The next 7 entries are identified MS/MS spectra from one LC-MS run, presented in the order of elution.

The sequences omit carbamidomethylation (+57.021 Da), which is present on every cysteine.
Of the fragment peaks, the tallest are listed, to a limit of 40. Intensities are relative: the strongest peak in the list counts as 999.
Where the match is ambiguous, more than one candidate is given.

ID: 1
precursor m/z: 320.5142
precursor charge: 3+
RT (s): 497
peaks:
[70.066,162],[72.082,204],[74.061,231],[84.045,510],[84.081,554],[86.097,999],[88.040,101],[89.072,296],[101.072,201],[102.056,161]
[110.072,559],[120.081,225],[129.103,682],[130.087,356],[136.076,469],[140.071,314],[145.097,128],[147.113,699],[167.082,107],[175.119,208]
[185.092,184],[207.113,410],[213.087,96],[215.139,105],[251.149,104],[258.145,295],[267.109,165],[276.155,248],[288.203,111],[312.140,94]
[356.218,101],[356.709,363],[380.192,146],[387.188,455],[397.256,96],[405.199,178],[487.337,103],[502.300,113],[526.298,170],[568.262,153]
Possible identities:
#1 ETQNALRK - strong, 85%
Theoretical neutral mass: 958.5196 Da; Residues the ladder does not order: E1-N4, A5-R7
Peak annotations: 147.113 [y1 +K] | 74.061 [y1(2+)] | 487.337 [y4 +ALR] | 129.103 [y1-H2O] | 130.087 [y1-NH3] | 356.709 [y6-NH3(2+)] | 213.087 [b2-H2O] | 102.056 [a1] | 84.045 [immonium E-H2O] | 84.081 [immonium K-NH3] | 86.097 [immonium L/I] | 101.072 [immonium Q]

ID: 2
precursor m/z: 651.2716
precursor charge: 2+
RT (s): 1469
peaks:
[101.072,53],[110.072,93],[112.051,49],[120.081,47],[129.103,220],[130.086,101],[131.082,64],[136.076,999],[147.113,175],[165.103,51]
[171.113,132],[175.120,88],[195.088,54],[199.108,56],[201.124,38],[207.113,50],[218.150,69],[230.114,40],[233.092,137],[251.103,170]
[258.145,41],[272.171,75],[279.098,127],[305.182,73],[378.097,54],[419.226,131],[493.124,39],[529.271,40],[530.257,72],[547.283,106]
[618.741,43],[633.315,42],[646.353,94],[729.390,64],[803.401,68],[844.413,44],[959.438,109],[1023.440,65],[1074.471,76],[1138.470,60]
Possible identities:
#1 YDDDM[Oxidation]VQNSAK - very strong, 99%
Theoretical neutral mass: 1300.5241 Da; Residues the ladder does not order: D3-M5
Peak annotations: 147.113 [y1 +K] | 218.150 [y2 +A] | 305.182 [y3 +S] | 419.226 [y4 +N] | 547.283 [y5 +Q] | 646.353 [y6 +V] | 1023.440 [y9 +DDM[Oxidation]] | 1138.470 [y10 +D] | 279.098 [b2 +YD] | 129.103 [y1-H2O] | 130.086 [y1-NH3] | 201.124 [y2-NH3] | 529.271 [y5-H2O] | 530.257 [y5-NH3] | 729.390 [y7-CH4SO] | 844.413 [y8-CH4SO] | 959.438 [y9-CH4SO] | 1074.471 [y10-CH4SO] | 251.103 [a2] | 378.097 [internal DDM[Oxidation]] | 493.124 [internal DDDM[Oxidation]] | 101.072 [immonium Q] | 136.076 [immonium Y]

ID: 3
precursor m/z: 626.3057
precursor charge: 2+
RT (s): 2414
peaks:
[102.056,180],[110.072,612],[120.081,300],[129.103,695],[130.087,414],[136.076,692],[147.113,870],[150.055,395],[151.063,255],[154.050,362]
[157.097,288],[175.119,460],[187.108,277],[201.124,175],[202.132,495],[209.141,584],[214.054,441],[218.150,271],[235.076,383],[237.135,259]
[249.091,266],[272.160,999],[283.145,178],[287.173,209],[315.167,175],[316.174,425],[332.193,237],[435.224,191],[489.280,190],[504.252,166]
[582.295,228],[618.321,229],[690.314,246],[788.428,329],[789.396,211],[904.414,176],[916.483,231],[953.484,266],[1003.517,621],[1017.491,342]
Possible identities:
#1 TM[Oxidation]SGAGIEAGVSR - very strong, 99%
Theoretical neutral mass: 1250.5925 Da; Residues the ladder does not order: T1-M2, G4-A5, G6-I7, A9-S12
Peak annotations: 175.119 [y1 +R] | 489.280 [y5] | 618.321 [y6 +E] | 788.428 [y8 +GI] | 916.483 [y10 +GA] | 1003.517 [y11 +S] | 249.091 [b2 +TM[Oxidation]] | 102.056 [immonium E]

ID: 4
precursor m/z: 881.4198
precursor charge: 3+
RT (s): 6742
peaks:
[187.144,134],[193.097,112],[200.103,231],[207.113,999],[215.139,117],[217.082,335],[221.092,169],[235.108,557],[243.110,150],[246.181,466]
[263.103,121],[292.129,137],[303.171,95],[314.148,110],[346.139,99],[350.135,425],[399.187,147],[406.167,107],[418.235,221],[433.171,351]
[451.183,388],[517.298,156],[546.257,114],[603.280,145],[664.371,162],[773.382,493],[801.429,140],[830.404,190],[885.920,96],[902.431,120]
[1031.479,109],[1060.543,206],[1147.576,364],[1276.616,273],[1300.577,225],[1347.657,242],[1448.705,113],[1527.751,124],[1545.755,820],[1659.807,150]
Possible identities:
#1 SFDTLGYAQNPTAESGTTHFVGDVK - very strong, 99%
Theoretical neutral mass: 2641.2296 Da; Residues the ladder does not order: S1-F2, L5-Q9, G16-T18, V21-D23, V24-K25
Peak annotations: 246.181 [y2 +VK] | 517.298 [y5 +VGD] | 664.371 [y6 +F] | 801.429 [y7 +H] | 1060.543 [y10 +GTT] | 1147.576 [y11 +S] | 1276.616 [y12 +E] | 1347.657 [y13 +A] | 1448.705 [y14 +T] | 1545.755 [y15 +P] | 773.382 [y15(2+)] | 1659.807 [y16 +N] | 830.404 [y16(2+)] | 235.108 [b2 +SF] | 350.135 [b3 +D] | 451.183 [b4 +T] | 1527.751 [y15-H2O] | 885.920 [y17-NH3(2+)] | 1031.479 [y20-NH3(2+)] | 433.171 [b4-H2O] | 546.257 [b5-H2O] | 603.280 [b6-H2O] | 207.113 [a2] | 187.144 [internal TL-CO] | 193.097 [internal GY-CO] | 200.103 [internal AQ] | 215.139 [internal TL] | 217.082 [internal DT] | 221.092 [internal GY] | 243.110 [internal QN] | 263.103 [internal FD] | 292.129 [internal GYA] | 314.148 [internal AQN] | 399.187 [internal PTAE]

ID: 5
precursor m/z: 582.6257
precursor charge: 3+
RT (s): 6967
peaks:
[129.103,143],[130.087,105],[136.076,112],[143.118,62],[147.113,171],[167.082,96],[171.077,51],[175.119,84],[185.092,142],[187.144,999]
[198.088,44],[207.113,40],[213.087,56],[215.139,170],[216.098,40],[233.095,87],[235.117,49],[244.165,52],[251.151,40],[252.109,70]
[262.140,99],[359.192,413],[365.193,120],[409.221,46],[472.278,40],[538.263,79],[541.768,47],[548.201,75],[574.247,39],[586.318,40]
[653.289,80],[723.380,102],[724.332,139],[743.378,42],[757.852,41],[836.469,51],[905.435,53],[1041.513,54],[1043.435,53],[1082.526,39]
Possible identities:
#1 TLQSSFDMLHNIPDK - very strong, 99%
Theoretical neutral mass: 1744.8454 Da; Residues the ladder does not order: T1-L2, Q3-F6, D7-M8
Peak annotations: 147.113 [y1 +K] | 262.140 [y2 +D] | 359.192 [y3 +P] | 472.278 [y4 +I] | 586.318 [y5 +N] | 723.380 [y6 +H] | 836.469 [y7 +L] | 1082.526 [y9 +DM] | 541.768 [y9(2+)] | 215.139 [b2 +TL] | 129.103 [y1-H2O] | 130.087 [y1-NH3] | 757.852 [y13-NH3(2+)] | 187.144 [a2] | 185.092 [internal PD-CO] | 198.088 [internal QS-H2O] | 213.087 [internal PD] | 216.098 [internal QS] | 251.151 [internal LH] | 252.109 [internal HN] | 365.193 [internal LHN]

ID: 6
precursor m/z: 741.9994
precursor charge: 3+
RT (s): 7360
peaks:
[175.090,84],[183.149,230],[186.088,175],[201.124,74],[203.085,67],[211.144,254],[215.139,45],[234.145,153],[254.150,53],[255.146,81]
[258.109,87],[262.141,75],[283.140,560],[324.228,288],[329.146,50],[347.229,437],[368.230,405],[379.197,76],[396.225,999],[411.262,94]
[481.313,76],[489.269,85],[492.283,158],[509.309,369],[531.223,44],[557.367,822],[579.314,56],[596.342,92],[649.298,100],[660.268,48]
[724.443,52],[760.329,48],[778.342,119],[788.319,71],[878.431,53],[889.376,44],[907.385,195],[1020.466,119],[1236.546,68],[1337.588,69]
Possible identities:
#1 MAGEAAEQVTSEIEECGGLDK - very strong, 99%
Theoretical neutral mass: 2222.9671 Da; Residues the ladder does not order: M1-A2, G3-A6, S11-E12, G17-L19, D20-K21
Peak annotations: 262.141 [y2 +DK] | 489.269 [y5 +GGL] | 649.298 [y6 +C] | 778.342 [y7 +E] | 907.385 [y8 +E] | 1020.466 [y9 +I] | 1236.546 [y11 +SE] | 1337.588 [y12 +T] | 203.085 [b2 +MA] | 531.223 [b6] | 660.268 [b7 +E] | 788.319 [b8 +Q] | 760.329 [y7-H2O] | 889.376 [y8-H2O] | 175.090 [a2]

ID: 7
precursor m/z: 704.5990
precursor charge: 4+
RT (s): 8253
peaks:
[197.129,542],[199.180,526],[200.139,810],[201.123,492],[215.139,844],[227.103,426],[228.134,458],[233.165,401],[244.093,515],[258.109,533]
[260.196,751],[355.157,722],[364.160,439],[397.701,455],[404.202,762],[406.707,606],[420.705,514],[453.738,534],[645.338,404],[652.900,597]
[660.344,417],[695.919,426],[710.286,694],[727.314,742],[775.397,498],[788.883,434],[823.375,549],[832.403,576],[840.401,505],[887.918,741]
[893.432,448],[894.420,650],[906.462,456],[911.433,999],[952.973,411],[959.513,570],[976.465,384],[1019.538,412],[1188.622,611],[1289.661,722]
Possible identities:
#1 QAEHFNIAIQDMQTTQDALRDELK - strong, 90%
Theoretical neutral mass: 2814.3607 Da; Residues the ladder does not order: Q1-N6, I9-Q10, D11-Q13, T15-Q16, D17-E22, L23-K24
Peak annotations: 260.196 [y2 +LK] | 959.513 [y8] | 1188.622 [y10 +TQ] | 1289.661 [y11 +T] | 645.338 [y11(2+)] | 832.403 [y14(2+) +DMQ] | 952.973 [y16(2+) +IQ] | 727.314 [b6] | 364.160 [b6(2+)] | 840.401 [b7 +I] | 420.705 [b7(2+)] | 911.433 [b8 +A] | 887.918 [y15-NH3(2+)] | 710.286 [b6-NH3] | 355.157 [b6-H2O(2+)] | 823.375 [b7-NH3] | 893.432 [b8-H2O] | 894.420 [b8-NH3] | 200.139 [internal NI-CO] | 228.134 [internal NI] | 244.093 [internal QD]

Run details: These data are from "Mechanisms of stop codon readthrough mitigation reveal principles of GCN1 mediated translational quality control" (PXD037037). Species listed for the study: Caenorhabditis elegans and Homo sapiens. enzyme=trypsin. Fragmentation: HCD; instrument: Q Exactive HF.